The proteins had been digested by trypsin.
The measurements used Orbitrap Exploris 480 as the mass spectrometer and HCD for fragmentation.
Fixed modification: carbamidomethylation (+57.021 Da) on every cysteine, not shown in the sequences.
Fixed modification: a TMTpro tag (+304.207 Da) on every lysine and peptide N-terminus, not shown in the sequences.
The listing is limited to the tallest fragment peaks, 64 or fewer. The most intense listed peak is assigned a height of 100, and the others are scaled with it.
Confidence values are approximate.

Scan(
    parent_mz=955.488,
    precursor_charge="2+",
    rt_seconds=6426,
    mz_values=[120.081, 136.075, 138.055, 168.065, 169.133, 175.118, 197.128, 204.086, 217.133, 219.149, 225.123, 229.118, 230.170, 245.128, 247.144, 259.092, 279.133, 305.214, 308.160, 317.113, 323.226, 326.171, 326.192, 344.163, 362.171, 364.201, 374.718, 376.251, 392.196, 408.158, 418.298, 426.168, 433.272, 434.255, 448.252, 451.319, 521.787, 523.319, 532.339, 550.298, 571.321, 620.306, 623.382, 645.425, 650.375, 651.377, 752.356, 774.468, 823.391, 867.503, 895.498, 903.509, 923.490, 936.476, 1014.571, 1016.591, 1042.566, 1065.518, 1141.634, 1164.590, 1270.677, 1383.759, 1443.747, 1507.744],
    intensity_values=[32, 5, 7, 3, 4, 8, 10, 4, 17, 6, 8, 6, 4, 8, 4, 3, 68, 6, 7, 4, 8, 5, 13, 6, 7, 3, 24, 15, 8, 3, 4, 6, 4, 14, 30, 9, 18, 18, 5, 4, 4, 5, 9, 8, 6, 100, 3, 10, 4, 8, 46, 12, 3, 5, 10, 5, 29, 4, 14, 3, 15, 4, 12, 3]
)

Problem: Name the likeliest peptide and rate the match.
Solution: AFQPFFVELTM[Oxidation]PY
Estimated confidence: near certain

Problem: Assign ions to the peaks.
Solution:
- 279.13: y2+
- 426.17: y3+
- 376.25: b1+
- 523.32: b2+
- 651.38: b3+
- 895.50: b5+
- 1042.57: b6+
- 1141.63: b7+
- 1270.68: b8+
- 1383.76: b9+
- 362.17: y3-CH4SO+
- 408.16: y3-H2O+
- 623.38: a3+
- 867.50: a5+
- 1014.57: a6+
- 923.49: precursor-CH4SO++
- 217.13: int(PF-CO)
- 219.15: int(FV-CO)
- 229.12: int(VE)
- 245.13: int(PF)
- 247.14: int(FV)
- 392.20: int(PFF)
- 620.31: int(PFFVE)
- 120.08: imm(F)
- 136.08: imm(Y)
- 305.21: cleaved tag